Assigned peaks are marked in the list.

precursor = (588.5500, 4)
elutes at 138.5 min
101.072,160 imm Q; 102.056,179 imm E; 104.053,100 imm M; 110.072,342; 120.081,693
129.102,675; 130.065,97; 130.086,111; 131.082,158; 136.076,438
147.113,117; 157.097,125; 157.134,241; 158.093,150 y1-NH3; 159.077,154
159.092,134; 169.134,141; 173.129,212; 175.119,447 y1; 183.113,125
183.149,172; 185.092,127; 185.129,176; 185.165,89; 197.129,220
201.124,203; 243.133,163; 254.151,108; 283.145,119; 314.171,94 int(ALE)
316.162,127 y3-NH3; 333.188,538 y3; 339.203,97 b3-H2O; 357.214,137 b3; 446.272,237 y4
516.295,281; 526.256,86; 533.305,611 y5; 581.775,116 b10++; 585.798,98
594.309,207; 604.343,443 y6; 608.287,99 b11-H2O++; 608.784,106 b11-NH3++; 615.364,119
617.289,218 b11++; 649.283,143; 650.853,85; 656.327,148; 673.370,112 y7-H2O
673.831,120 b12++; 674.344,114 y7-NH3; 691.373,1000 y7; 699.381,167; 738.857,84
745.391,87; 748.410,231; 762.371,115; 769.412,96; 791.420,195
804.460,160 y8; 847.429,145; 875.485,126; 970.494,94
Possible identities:
#1 KVEKDTMSDQALEALSASLGTR with an M+1 precursor - moderate, 80%
#2 KVEKDTMSDQ[+0.9840]ALEALSASLGTR - very low, 5%
Protein: Calpastatin (CAST, P20810) | Protein positions: 280-301 | Species: Homo sapiens | Neutral mass: 2350.171 Da (M+1 peak)

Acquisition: Organism: Homo sapiens. Conditions of this sample: material: primary fibroblasts; treatment: untreated control; extract: cytoplasmic fraction; method: LC-MS/MS data-dependent, Q Exactive, label-free. Digestion of the proteins employed trypsin. The fragments were produced by HCD.